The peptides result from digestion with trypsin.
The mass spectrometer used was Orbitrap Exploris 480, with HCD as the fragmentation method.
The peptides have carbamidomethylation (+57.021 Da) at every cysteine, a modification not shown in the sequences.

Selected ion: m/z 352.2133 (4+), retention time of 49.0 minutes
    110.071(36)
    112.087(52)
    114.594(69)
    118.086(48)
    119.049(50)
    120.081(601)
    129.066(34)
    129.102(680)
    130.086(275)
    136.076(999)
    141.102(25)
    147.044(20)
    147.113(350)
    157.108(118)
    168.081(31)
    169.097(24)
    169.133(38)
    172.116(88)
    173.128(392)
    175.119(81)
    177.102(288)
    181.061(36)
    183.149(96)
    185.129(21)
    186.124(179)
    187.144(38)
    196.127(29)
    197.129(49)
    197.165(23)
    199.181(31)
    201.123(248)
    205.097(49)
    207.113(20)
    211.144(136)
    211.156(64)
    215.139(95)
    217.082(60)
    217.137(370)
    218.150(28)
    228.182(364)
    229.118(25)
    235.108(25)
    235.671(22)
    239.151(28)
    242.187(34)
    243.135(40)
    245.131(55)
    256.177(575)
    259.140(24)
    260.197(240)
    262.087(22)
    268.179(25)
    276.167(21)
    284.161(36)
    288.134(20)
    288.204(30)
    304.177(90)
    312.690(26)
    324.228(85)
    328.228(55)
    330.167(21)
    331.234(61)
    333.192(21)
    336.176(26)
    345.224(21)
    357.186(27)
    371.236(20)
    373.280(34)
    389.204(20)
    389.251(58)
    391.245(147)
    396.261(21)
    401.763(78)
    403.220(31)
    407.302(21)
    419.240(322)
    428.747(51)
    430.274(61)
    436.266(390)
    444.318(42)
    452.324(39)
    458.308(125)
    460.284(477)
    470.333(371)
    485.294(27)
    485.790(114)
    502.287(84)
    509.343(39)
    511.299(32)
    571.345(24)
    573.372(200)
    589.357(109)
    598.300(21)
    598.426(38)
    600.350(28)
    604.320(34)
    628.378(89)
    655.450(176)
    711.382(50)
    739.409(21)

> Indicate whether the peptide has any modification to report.
No, there is none to report.

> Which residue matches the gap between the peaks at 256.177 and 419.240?
The residue mass of tyrosine (Y) is 163.063, which matches the gap of 163.063.

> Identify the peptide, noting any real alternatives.
RVYQGFGKPLLK (prob. 99%)

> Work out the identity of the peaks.
* 112.087 = imm(R-NH3)
* 120.081 = b2-NH3++
* 129.102 = y1-H2O+
* 130.086 = y1-NH3+
* 136.076 = imm(Y)
* 147.113 = y1+
* 177.102 = int GF-CO
* 183.149 = int PL-CO
* 186.124 = int GK
* 187.144 = y3++
* 205.097 = int GF
* 211.144 = int PL
* 228.182 = a2+
* 235.671 = y4++
* 239.151 = b2-NH3+
* 242.187 = y2-H2O+
* 256.177 = b2+
* 260.197 = y2+
* 268.179 = y7+++
* 324.228 = int PLL
* 328.228 = y6++
* 333.192 = int FGK
* 373.280 = y3+
* 391.245 = a3+
* 396.261 = int GKPL
* 401.763 = y7++
* 419.240 = b3+
* 430.274 = y8++
* 452.324 = y4-H2O+
* 470.333 = y4+
* 485.790 = y9-NH3++
* 598.426 = y5+
* 604.320 = b5+
* 655.450 = y6+

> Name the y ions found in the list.
y1, y2, y3, y4, y5, y6, y7 and y8.

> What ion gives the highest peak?
m/z 136.076 is imm(Y): the immonium ion of tyrosine.

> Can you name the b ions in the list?
b2, b3 and b5.

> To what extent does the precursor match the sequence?
Using the theoretical m/z of 352.2133, one obtains an error of 0.0 ppm.